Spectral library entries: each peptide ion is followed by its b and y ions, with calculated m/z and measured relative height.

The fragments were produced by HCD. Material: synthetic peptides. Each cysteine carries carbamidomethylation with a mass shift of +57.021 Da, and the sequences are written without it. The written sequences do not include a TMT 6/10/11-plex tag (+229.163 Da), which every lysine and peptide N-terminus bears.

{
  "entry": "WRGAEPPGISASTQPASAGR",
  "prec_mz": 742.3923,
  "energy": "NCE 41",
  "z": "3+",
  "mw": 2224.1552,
  "peakList": {"175.119": [0.310, "y1"],"232.140": [0.080, "y2"],"279.653": [0.050, "y6(2+)"],"286.679": [0.090, "b2(2+)"],"303.178": [0.140, "y3"],"315.190": [0.060, "b3(2+)"],"350.708": [0.130, "b4(2+)"],"390.210": [0.170, "y4"],"415.230": [0.410, "b5(2+)"],"461.247": [0.160, "y5"],"463.756": [0.540, "b6(2+)"],"512.282": [0.170, "b7(2+)"],"540.793": [0.480, "b8(2+)"],"558.299": [1.000, "y6"],"572.351": [0.060, "b2"],"597.335": [0.130, "b9(2+)"],"640.851": [0.480, "b10(2+)"],"676.370": [0.060, "b11(2+)"],"686.358": [0.170, "y7"],"700.409": [0.090, "b4"],"770.409": [0.070, "b13(2+)"],"787.406": [0.170, "y8"],"829.452": [0.400, "b5"],"874.438": [0.210, "y9"],"945.475": [0.130, "y10"],"1032.507": [0.250, "y11"],"1080.579": [0.160, "b8"]}
}

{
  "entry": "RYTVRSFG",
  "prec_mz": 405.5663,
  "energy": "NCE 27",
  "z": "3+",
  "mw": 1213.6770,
  "peakList": {"193.639": [1.000, "b1(2+)"],"223.108": [0.500, "y2"],"275.171": [0.125, "b2(2+)"],"310.140": [0.125, "y3"],"325.695": [0.125, "b3(2+)"],"375.229": [0.375, "b4(2+)"],"453.280": [0.125, "b5(2+)"],"466.241": [0.562, "y4"],"565.309": [1.000, "y5"],"666.357": [0.625, "y6"],"829.420": [0.438, "y7"]}
}

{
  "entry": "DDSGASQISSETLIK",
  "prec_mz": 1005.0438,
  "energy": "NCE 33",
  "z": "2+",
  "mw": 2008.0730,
  "peakList": {"345.197": [0.240, "b1"],"376.276": [1.000, "y1"],"460.224": [0.700, "b2"],"489.360": [0.400, "y2"],"547.256": [0.140, "b3"],"602.444": [0.200, "y3"],"604.278": [0.130, "b4"],"675.315": [0.250, "b5"],"703.492": [0.250, "y4"],"762.347": [0.180, "b6"],"832.534": [0.080, "y5"],"890.405": [0.390, "b7"],"919.566": [0.140, "y6"],"1003.489": [0.330, "b8"],"1006.598": [0.410, "y7"],"1090.521": [0.100, "b9"],"1119.682": [0.120, "y8"],"1177.553": [0.040, "b10"],"1247.741": [0.050, "y9"],"1306.596": [0.080, "b11"],"1334.773": [0.090, "y10"],"1405.810": [0.030, "y11"],"1407.644": [0.070, "b12"],"1462.831": [0.030, "y12"],"1520.728": [0.070, "b13"],"1549.864": [0.090, "y13"],"1633.812": [0.060, "b14"],"1664.890": [0.030, "y14"]}
}